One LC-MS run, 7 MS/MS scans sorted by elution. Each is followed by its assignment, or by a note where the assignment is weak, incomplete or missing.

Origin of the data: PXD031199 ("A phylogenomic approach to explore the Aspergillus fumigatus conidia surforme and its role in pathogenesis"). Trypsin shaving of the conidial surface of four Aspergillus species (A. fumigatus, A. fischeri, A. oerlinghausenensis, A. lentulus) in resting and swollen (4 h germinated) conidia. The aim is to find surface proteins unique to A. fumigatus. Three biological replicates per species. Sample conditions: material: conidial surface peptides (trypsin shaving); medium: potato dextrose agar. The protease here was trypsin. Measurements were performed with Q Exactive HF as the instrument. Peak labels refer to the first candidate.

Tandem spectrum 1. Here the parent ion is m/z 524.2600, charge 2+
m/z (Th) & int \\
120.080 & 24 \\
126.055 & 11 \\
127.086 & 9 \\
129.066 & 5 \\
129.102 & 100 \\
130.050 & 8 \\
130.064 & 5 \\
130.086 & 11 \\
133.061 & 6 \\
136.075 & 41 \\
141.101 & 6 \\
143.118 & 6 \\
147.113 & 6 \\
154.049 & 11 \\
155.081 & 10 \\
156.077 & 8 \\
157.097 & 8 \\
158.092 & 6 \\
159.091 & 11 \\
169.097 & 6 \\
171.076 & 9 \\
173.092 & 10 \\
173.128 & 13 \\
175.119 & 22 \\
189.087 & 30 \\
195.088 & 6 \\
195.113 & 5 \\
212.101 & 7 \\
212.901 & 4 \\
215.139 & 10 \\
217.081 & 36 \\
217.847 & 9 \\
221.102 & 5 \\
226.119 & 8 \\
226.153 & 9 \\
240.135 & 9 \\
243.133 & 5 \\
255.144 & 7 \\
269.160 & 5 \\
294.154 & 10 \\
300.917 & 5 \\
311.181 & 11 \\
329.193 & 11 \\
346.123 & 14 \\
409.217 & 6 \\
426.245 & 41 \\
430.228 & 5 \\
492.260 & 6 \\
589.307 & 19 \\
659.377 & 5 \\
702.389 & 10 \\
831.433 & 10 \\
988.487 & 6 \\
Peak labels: no ion series assigned
Potential peptides: none found

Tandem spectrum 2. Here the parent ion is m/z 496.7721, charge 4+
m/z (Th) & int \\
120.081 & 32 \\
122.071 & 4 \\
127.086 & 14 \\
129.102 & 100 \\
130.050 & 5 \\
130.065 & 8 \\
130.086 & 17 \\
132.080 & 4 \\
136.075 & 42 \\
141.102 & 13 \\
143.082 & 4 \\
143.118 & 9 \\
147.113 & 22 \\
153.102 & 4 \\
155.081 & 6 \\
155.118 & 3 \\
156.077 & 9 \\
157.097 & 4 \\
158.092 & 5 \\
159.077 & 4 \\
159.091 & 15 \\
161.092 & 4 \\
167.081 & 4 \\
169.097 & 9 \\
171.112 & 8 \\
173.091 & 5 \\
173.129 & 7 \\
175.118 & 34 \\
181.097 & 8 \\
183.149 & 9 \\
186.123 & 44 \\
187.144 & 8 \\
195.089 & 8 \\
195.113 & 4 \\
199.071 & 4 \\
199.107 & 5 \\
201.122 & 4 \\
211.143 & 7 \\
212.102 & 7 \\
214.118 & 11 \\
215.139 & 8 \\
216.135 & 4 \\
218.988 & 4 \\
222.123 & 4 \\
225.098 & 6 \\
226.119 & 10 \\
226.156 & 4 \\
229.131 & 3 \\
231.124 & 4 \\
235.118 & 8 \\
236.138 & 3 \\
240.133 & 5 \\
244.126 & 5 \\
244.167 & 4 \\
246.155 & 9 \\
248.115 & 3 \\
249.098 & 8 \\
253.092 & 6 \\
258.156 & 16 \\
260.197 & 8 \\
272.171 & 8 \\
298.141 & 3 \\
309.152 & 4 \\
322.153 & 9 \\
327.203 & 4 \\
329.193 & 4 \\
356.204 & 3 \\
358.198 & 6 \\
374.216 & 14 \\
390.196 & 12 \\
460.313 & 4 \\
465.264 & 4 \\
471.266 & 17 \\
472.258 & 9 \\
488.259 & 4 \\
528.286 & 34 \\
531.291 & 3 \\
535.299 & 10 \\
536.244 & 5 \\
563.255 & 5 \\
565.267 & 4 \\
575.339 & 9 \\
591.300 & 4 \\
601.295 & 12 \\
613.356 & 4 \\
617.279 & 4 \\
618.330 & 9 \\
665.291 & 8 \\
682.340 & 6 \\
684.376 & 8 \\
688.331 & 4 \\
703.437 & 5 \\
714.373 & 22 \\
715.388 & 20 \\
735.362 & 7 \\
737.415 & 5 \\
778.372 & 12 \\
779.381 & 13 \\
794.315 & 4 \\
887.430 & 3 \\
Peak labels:
| m/z | ion |
|---|---|
| 158.092 | y1-NH3 |
| 175.118 | y1 |
| 236.138 | y4++ |
| 356.204 | y3-H2O |
| 374.216 | y3 |
| 471.266 | y4 |
| 528.286 | y5 |
| 535.299 | y10++ |
| 613.356 | y11++ |
| 688.331 | b5 |
Potential peptides:
#1 [+42.0106]-IEQM[+15.9949]KARQGLSRGPAQR - long shot, 25%

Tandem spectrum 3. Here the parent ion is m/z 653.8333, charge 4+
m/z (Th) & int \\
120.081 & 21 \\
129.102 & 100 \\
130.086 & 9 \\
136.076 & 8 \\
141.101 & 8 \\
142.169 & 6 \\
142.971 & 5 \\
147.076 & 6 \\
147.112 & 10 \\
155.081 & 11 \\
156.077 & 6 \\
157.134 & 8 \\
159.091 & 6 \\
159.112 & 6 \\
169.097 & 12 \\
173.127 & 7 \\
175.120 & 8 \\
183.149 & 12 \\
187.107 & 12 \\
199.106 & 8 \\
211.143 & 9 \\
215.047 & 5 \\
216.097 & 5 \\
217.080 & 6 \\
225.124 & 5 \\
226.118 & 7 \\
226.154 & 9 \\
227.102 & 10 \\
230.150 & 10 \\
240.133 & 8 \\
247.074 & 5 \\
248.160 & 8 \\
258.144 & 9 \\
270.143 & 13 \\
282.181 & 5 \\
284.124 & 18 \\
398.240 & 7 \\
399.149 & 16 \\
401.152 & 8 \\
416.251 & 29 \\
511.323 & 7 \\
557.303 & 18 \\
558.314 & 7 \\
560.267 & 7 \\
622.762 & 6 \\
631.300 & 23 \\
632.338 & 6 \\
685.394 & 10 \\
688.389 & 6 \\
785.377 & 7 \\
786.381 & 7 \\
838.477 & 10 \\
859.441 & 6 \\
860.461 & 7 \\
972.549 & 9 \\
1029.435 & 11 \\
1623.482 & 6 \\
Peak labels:
| m/z | ion |
|---|---|
| 129.102 | y1-H2O |
| 130.086 | y1-NH3 |
| 147.112 | y1 |
| 159.091 | immonium W |
| 199.106 | b2-NH3 |
| 226.118 | internal APG |
| 230.150 | y2-H2O |
| 248.160 | y2 |
| 270.143 | internal PAT |
| 284.124 | internal DAP |
| 398.240 | y4-H2O |
| 399.149 | internal PGED |
| 416.251 | y4 |
| 511.323 | internal PATKL |
| 557.303 | internal KLEW |
| 560.267 | b5 |
| 631.300 | b6 |
| 685.394 | y12++ |
| 785.377 | b8 |
| 972.549 | y8 |
| 1029.435 | b10 |
Potential peptides:
#1 KSQTDAPGEDVDPATKLEWKPATK - very likely, 90%
Mods: none | Precursor mass error: -3.4 ppm | Protein match: asparagine--tRNA ligase (CNMCM8927_004364, A0AAN5YRN5)

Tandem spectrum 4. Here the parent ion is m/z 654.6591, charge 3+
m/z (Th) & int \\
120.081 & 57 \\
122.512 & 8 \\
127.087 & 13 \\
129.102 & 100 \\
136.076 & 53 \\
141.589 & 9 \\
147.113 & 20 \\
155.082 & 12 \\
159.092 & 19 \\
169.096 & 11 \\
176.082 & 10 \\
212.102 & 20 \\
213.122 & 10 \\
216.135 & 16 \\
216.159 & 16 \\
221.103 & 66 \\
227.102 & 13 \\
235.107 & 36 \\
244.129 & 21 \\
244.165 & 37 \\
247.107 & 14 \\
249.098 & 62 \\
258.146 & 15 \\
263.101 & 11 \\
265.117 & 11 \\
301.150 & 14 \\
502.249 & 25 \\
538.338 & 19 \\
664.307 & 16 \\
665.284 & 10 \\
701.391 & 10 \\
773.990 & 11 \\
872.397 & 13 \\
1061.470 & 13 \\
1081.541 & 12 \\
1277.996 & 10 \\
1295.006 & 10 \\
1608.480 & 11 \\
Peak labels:
| m/z | ion |
|---|---|
| 120.081 | b3-H2O++ |
| 129.102 | y1-H2O |
| 136.076 | immonium Y |
| 147.113 | y1 |
| 258.146 | y2-H2O |
| 502.249 | y4 |
| 538.338 | b6 |
| 701.391 | b7 |
| 872.397 | y8 |
Potential peptides:
#1 KAGLPAYQFNPDASPEEK - very likely, 90%
Mods: none | Precursor mass error: +1.2 ppm

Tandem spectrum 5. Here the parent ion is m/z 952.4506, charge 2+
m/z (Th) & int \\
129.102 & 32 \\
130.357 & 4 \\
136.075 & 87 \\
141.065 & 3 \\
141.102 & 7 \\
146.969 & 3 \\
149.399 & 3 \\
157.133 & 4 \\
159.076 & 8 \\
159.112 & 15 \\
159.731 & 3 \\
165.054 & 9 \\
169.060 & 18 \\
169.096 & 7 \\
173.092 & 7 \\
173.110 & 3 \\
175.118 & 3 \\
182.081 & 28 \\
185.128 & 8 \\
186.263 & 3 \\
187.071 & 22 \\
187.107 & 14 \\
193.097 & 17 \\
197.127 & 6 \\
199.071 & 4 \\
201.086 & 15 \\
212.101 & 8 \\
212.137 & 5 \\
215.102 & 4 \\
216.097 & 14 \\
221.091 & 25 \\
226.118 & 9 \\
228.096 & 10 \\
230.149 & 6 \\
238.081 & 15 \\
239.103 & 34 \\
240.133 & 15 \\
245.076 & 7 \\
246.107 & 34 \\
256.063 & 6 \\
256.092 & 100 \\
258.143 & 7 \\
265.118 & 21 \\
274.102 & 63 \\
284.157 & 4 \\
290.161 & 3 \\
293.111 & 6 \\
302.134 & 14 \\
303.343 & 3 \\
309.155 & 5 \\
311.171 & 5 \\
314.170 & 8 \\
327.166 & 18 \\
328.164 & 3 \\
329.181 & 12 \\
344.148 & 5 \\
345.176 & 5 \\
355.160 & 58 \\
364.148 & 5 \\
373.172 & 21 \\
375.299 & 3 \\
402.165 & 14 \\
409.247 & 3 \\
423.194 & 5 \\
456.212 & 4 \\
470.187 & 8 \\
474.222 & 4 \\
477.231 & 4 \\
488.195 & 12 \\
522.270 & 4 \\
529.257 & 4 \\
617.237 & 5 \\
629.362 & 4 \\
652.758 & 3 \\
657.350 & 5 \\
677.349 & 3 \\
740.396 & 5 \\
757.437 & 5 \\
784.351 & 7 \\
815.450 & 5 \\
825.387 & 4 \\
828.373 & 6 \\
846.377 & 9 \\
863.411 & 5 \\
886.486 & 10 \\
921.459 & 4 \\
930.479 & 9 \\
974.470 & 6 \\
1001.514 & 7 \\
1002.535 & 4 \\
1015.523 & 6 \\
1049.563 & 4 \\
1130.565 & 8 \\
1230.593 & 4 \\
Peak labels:
| m/z | ion |
|---|---|
| 136.075 | immonium Y |
| 141.065 | b2-H2O |
| 159.076 | b2 |
| 182.081 | y1 |
| 221.091 | y2-H2O |
| 228.096 | b3-H2O |
| 239.103 | y2 |
| 240.133 | internal ASV-H2O |
| 246.107 | b3 |
| 258.143 | internal ASV |
| 302.134 | internal SVD |
| 311.171 | internal SQL-H2O |
| 314.170 | internal LAE |
| 327.166 | b4-H2O |
| 329.181 | internal SQL |
| 345.176 | b4 |
| 364.148 | internal AEY |
| 373.172 | internal ASVD |
| 402.165 | y3 |
| 477.231 | internal LAEY |
| 828.373 | b8-H2O |
| 846.377 | b8 |
| 974.470 | b9 |
Potential peptides:
#1 SASVDDK[+42.0106]TKSQLAEYGY - very likely, 85%
#2 SASVDDKTK[+42.0106]SQLAEYGY - long shot, 10%
Mods: acetylation on K7 | Precursor mass error: +1.0 ppm | Protein match: 60S ribosomal protein L13a (NFIA_018730, A1D429)

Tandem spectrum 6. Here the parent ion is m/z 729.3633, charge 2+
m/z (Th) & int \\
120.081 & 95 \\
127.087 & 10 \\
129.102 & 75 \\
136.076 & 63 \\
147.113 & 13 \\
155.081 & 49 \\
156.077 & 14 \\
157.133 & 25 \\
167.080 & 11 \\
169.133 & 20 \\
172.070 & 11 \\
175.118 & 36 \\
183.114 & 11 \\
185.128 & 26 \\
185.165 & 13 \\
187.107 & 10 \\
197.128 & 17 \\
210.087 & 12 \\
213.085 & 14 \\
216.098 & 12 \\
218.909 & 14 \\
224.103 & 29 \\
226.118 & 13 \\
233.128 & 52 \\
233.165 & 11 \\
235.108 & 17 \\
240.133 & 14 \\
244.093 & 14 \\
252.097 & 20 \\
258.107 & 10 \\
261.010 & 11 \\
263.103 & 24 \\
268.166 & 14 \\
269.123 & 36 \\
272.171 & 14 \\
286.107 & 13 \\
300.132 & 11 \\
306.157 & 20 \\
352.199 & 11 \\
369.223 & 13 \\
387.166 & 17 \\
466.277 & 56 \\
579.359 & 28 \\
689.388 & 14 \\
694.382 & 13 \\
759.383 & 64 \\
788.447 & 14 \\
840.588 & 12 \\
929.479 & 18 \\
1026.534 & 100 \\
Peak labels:
| m/z | ion |
|---|---|
| 136.076 | immonium Y |
| 172.070 | b2 |
| 175.118 | y1 |
| 252.097 | b3-NH3 |
| 268.166 | internal PGL |
| 269.123 | b3 |
| 306.157 | y2 |
| 759.383 | y6 |
| 929.479 | y8 |
| 1026.534 | y9 |
Potential peptides:
#1 NGPYPGLPVQEMR - very likely, 95%
Mods: none | Precursor mass error: -0.8 ppm

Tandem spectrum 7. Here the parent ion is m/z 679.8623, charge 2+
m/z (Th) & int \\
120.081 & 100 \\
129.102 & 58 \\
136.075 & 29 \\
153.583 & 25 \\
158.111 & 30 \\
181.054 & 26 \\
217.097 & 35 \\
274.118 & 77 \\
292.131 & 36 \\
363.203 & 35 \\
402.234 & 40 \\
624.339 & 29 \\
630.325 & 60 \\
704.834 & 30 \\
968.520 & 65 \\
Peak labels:
| m/z | ion |
|---|---|
| 120.081 | immonium F |
| 217.097 | b2-H2O |
| 274.118 | b3-H2O |
| 292.131 | b3 |
| 402.234 | y4 |
| 630.325 | y6 |
| 968.520 | y10 |
Potential peptides:
#1 FSGVPGLAPMGPKT - very likely, 90%
Mods: none | Precursor mass error: +2.7 ppm